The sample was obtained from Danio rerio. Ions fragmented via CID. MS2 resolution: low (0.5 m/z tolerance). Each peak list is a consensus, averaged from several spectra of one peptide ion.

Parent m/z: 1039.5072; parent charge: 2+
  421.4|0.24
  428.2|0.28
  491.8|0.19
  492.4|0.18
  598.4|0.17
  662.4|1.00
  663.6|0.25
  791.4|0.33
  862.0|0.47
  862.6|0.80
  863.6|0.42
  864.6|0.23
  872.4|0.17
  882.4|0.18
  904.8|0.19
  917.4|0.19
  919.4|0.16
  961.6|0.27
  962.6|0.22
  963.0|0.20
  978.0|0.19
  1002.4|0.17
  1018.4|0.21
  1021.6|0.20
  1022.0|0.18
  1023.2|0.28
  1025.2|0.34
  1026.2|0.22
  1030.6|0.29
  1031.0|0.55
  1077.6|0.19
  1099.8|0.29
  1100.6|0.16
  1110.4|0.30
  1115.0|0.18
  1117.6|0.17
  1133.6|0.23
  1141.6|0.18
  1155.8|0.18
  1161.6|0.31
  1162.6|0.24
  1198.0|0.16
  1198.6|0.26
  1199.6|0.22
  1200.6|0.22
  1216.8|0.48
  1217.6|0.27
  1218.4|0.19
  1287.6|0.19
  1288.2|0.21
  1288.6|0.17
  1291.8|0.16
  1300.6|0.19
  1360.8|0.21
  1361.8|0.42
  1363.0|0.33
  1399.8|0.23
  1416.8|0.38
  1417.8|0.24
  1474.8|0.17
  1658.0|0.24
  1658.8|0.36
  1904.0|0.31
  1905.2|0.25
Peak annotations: 421.4: y3; 492.4: y4; 662.4: y6; 791.4: y7; 862.6: y8; 961.6: y9; 1161.6: y11; 1361.8: y13; 1474.8: y14; 917.4: b9; 1117.6: b11; 1216.8: b12; 1287.6: b13; 1416.8: b14; 1658.0: b17; 1904.0: b19; 1198.6: b12-H2O; 1399.8: b14-NH3; 1031.0: parent-H2O++; 663.6: y6 M+1; 863.6: y8 M+1; 1162.6: y11 M+1; 1363.0: y13 M+1; 1417.8: b14 M+1; 1905.2: b19 M+1
Likeliest peptide: DTSGENIAESLVAEGLAM[+15.9949]VR [very strong, 99%]
Theoretical neutral mass: 2076.9997 Da | Matched intensity: 50% | Bond coverage: 10 of 19 | Order not shown by the fragments: D1-N6, A8-E9, S10-L11, G15-L16, M18-V19